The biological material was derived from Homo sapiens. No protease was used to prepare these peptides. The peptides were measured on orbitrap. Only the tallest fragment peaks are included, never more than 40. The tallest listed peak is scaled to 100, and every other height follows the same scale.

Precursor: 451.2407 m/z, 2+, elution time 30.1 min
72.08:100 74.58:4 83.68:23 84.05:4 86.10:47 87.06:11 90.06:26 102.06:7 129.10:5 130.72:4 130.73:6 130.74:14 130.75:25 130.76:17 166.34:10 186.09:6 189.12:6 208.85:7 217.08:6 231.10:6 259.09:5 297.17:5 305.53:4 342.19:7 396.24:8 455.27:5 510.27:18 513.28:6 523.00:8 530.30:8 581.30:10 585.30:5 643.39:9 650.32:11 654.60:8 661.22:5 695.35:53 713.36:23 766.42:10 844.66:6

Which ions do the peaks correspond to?
72.08 = immonium V, 695.35 = b6-H2O, 86.10 = immonium L/I, 90.06 = y1, 713.36 = b6, 510.27 = b4-H2O, 87.06 = immonium N, 581.30 = b5-H2O, 643.39 = y6, 530.30 = y5, 342.19 = internal-RAN, 102.06 = a1, 231.10 = a2, 189.12 = y2, 513.28 = y5-NH3, 186.09 = internal-AN, 259.09 = b2, 455.27 = internal-IRAN, 84.05 = immonium E-H2O

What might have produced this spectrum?
EEIRANVA (95%)

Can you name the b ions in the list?
b2 and b6.

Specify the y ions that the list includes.
y1, y2, y5 and y6.